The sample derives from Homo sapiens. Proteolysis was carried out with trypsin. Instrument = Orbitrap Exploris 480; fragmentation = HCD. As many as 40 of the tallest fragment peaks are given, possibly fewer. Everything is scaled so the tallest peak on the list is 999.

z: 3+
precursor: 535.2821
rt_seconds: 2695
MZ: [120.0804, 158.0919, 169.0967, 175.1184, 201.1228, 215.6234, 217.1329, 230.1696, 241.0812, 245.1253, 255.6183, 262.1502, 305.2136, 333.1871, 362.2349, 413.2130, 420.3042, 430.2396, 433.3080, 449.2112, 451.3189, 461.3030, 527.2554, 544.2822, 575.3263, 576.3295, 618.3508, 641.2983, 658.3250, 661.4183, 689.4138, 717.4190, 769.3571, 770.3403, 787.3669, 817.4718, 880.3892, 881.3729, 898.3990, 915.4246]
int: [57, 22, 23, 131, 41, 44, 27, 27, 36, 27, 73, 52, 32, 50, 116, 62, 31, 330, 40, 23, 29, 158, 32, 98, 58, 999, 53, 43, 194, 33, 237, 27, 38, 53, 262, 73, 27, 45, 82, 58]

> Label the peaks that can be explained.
{"y(1)": 175.1184, "y(2)": 262.1502, "y(3)": 333.1871, "y(4)": 430.2396, "y(4)^2": 215.6234, "y(5)": 544.2822, "y(6)": 658.3250, "y(7)": 787.3669, "y(8)": 915.4246, "b(1)": 362.2349, "b(2)": 461.3030, "b(3)": 576.3295, "b(4)": 689.4138, "b(5)": 817.4718, "y(1)-NH3": 158.0919, "y(2)-NH3": 245.1253, "y(4)-NH3": 413.2130, "y(5)-NH3": 527.2554, "y(6)-NH3": 641.2983, "y(7)-H2O": 769.3571, "y(7)-NH3": 770.3403, "y(8)-NH3": 898.3990, "y(8)-H2O^2": 449.2112, "a(2)": 433.3080, "a(4)": 661.4183, "internal-PA": 169.0967, "whole tag": 305.2136}

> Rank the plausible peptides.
{"[TMTpro]-GVDLQENNPASR": "very strong, 99%"}

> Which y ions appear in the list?
y1, y2, y3, y4, y5, y6, y7 and y8.

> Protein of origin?
Ras-related protein Rab-5C (RAB5C, P51148), residues 199 to 210.

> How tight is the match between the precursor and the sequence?
theoretical_mz=535.2835; error=-2.6 ppm.